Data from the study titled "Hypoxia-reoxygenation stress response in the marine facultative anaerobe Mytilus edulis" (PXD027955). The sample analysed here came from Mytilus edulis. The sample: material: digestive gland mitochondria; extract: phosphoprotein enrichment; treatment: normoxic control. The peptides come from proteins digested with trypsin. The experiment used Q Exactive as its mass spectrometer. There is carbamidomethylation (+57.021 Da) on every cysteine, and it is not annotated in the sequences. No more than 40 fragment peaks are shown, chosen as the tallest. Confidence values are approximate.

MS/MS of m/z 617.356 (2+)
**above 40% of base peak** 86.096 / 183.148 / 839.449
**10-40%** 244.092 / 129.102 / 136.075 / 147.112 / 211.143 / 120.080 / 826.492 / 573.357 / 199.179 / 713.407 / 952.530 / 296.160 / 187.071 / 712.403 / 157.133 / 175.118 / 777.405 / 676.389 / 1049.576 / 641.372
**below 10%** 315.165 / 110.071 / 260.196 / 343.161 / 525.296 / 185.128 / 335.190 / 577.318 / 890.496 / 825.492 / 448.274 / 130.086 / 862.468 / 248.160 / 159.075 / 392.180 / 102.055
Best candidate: IAPIYVELSTK
Posterior probability: 99%
Alternative assignments: none in contention
Chemical formula: C58H96N12O17
Theoretical neutral mass: 1232.7016 Da
Explained intensity: 61%
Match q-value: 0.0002
Measured neutral mass: 1232.697 Da
Annotated peaks: 86.10 = L/I immonium, 102.06 = E immonium, 129.10 = y1-H2O, 130.09 = y1-NH3, 136.08 = Y immonium, 147.11 = y1, 157.13 = a2, 183.15 = PI-CO internal, 185.13 = b2, 211.14 = PI internal, 248.16 = y2, 335.19 = y3, 392.18 = YVE internal, 448.27 = y4, 525.30 = y9++, 577.32 = y5, 676.39 = y6, 839.45 = y7, 952.53 = y8, 1049.58 = y9